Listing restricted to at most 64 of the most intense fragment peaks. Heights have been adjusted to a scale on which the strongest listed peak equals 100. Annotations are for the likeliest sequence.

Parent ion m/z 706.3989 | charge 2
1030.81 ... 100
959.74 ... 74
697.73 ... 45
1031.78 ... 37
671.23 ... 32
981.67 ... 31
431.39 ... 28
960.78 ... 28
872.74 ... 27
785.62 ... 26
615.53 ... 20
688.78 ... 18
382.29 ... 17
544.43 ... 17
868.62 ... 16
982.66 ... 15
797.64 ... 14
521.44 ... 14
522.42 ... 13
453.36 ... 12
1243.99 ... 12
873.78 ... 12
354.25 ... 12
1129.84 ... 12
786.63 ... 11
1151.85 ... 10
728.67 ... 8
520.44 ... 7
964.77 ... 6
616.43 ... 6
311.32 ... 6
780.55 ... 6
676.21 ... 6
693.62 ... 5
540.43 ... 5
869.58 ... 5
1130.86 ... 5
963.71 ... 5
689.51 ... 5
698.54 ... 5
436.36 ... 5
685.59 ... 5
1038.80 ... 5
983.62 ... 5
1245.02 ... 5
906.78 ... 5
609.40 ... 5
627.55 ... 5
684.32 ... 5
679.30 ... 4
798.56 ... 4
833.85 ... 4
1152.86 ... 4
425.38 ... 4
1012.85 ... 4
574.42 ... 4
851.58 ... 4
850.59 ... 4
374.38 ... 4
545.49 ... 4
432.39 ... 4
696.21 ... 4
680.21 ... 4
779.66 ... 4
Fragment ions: y(3) +LNK = 374.38, y(4) +G = 431.39, y(5) +I = 544.43, y(6) +A = 615.53, y(7) +I = 728.67, y(8) +G = 785.62, y(9) +S = 872.74, y(10) +S = 959.74, y(11) +A = 1030.81, y(12) +V = 1129.84, y(13) +N = 1243.99, y(14)++ +P = 671.23, b(4) = 382.29, b(5) +A = 453.36, b(6) +S = 540.43, b(7) +S = 627.55, b(9) +GI = 797.64, b(10) +A = 868.62, b(11) +I = 981.67, b(12) +G = 1038.80, b(13) +L = 1151.85, b(5)-NH3 = 436.36, b(7)-H2O = 609.40, b(9)-H2O = 779.66, b(9)-NH3 = 780.55, b(10)-H2O = 850.59, b(10)-NH3 = 851.58, b(11)-H2O = 963.71, a(5) = 425.38, prec-H2O++ = 697.73, y(4) isotope = 432.39, y(5) isotope = 545.49, y(6) isotope = 616.43, y(8) isotope = 786.63, b(9) isotope = 798.56, b(10) isotope = 869.58, y(9) isotope = 873.78, y(10) isotope = 960.78, b(11) isotope = 982.66, y(11) isotope = 1031.78, y(12) isotope = 1130.86, b(13) isotope = 1152.86, y(13) isotope = 1245.02
Assignment: APNVASSGIAIGLNK, 0.99
Elemental formula: C61H106N18O20; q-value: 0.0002; Protein: 60S ribosomal protein L36 (SELMODRAFT_271281, D8R598); Residues: 2-16; Species: Selaginella moellendorffii; Observed mass: 1410.783 Da; Residues whose order the peaks leave open: N14-K15

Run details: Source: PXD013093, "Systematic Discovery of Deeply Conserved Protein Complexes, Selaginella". The origin of the sample is Selaginella moellendorffii. Recorded for this sample: run type: fraction series; material: green tissue; extract: native protein extract, size exclusion chromatography; fraction: SEC fraction 04. Digest: trypsin. The mass spectrometer used for acquisition was Orbitrap Fusion Lumos. MS2 resolution: low (0.5 m/z tolerance).